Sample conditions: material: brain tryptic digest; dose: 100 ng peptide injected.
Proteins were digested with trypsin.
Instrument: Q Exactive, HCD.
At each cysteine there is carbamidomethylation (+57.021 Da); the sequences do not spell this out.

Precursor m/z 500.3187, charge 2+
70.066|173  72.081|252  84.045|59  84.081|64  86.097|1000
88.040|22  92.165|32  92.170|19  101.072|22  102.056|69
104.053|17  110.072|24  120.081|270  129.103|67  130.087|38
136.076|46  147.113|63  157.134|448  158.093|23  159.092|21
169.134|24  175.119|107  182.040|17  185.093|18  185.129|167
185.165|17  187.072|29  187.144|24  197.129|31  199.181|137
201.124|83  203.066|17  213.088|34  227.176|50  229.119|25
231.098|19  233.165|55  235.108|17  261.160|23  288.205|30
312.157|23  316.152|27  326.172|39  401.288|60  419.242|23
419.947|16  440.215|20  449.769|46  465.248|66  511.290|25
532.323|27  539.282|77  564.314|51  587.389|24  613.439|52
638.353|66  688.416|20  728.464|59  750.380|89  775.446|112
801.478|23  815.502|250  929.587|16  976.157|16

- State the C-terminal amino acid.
  Arginine (R)

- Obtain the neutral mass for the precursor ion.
  Mass (neutral) 998.623 Da, computed as (m/z − 1.00728) × 2.

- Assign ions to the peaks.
  72.081 [immonium V], 86.097 [immonium L/I], 88.040 [immonium D], 157.134 [a2], 158.093 [y1-17], 175.119 [y1], 185.129 [b2], 199.181 [int. LL-28], 201.124 [int. LS], 203.066 [int. SD], 227.176 [int. LL], 229.119 [int. DL], 288.205 [y2], 316.152 [int. LSD], 401.288 [y3], 613.439 [y5], 728.464 [y6], 815.502 [y7]

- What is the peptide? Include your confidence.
  ALSDLVLLR
Chance of being right: 0.99

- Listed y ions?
  y1, y2, y3, y5, y6 and y7.